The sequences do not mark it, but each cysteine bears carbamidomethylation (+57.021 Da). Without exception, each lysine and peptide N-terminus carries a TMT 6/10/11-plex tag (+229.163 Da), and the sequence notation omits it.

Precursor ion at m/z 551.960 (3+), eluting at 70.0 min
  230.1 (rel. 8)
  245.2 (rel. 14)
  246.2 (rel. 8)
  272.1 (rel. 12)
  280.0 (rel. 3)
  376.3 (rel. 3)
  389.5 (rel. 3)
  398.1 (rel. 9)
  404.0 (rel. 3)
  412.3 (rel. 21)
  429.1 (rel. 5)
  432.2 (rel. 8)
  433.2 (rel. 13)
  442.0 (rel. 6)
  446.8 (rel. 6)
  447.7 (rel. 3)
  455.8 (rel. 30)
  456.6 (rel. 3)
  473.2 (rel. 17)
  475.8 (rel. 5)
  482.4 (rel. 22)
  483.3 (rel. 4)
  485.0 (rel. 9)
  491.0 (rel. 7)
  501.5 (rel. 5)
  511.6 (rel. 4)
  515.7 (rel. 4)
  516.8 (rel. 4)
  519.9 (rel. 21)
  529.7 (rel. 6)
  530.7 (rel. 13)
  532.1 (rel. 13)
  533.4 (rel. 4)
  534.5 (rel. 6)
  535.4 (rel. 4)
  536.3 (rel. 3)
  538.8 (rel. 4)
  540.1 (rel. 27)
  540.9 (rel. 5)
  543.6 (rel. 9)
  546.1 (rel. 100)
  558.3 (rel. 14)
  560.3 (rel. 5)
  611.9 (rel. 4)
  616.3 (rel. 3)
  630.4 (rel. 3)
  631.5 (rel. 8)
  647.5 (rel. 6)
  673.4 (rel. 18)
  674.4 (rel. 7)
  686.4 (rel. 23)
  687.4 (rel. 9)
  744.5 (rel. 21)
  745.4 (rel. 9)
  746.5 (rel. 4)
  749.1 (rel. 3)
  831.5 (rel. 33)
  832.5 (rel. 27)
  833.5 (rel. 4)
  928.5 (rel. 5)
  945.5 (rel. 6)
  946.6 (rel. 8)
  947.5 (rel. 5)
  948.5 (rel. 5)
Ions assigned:
ion	m/z
y(3)	432.2
y(5)	616.3
y(6)	673.4
y(7)	744.5
y(8)	831.5
y(9)^2	485.0
y(12)^3	433.2
b(4)	558.3
b(5)	686.4
b(7)^2	455.8
b(9)^2	519.9
b(11)^2	611.9
b(12)^2	647.5
y(10)-18^2	540.1
b(8)-18^2	482.4
b(6)^2 or b(3)-17	412.3
p-18^3	546.1
y(6) iso1	674.4
b(5) iso1	687.4
y(7) iso1	745.4
Peptide call: AGAEQHSAGAIAWR [secure]
Molecular formula: C69[13C]4H113N22[15N]O21
Monoisotopic mass: 1652.8586 Da
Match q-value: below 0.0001
From protein: Signal-induced proliferation-associated 1-like protein 3 (SIPA1L3, O60292)
Species: Homo sapiens
Measured neutral mass: 1652.858 Da
Residues whose order the peaks leave open: A1-G2, A3-E4, A10-I11, W13-R14

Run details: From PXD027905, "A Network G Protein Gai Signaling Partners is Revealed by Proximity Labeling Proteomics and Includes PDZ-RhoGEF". The biological source of the sample is Homo sapiens. The protein sample was treated with trypsin for digestion. The peptide ions were fragmented by CID; the mass spectrometer was Orbitrap Fusion. Fragment m/z values are accurate only to about 0.5.